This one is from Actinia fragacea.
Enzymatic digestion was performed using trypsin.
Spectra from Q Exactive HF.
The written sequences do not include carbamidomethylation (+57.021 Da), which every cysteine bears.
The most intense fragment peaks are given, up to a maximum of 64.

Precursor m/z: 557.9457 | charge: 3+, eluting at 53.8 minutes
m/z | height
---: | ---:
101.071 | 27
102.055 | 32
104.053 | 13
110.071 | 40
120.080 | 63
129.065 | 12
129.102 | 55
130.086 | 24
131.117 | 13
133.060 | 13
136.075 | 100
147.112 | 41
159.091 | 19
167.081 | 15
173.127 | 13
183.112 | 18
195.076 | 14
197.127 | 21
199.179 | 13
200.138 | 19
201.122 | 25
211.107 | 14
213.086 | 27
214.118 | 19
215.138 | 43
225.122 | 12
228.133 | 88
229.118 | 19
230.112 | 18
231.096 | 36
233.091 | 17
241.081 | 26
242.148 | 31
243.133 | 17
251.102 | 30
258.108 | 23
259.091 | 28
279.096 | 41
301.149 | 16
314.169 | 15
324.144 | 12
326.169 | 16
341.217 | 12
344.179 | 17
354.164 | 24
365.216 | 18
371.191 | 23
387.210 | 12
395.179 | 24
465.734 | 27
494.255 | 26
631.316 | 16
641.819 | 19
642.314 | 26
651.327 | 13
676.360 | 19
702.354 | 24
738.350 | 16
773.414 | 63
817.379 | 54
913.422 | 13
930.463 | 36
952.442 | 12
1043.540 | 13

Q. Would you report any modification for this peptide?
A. None.

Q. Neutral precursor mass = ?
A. 1670.815 Da, the result of (m/z minus 1.00728) times 3.

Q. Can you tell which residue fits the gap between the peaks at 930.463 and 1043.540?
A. For a gap of 113.077, the match is leucine or isoleucine (L/I), with residue mass 113.084.

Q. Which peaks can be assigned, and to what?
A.
mz,ion
147.112,y1 +K
365.216,y3 +AF
183.112,y3++
494.255,y4 +E
631.316,y5 +H
702.354,y6 +A
817.379,y7 +D
930.463,y8 +L
465.734,y8++
1043.540,y9 +L
259.091,b2 +EE
129.102,y1-H2O
130.086,y1-NH3
641.819,y11-H2O++
642.314,y11-NH3++
241.081,b2-H2O
354.164,b3-H2O
102.055,a1
231.096,a2
344.179,a3
371.191,int EIQ
101.071,imm Q
110.071,imm H
120.080,imm F

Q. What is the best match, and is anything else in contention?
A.
1. EEIQELLDAHEAFK (prob. 0.99)

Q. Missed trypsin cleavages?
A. Missed sites: 0.

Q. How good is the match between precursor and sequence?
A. Error in ppm: +0.1 (calculated m/z 557.9457).

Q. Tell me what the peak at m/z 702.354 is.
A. It is y6 at m/z 702.354: the last 6 residues (AHEAFK), charge 1+.

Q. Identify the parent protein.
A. Alpha-actinin-1-like (LOC116297027, A0A6P8HXB0, Actinia tenebrosa), residues 537 to 550.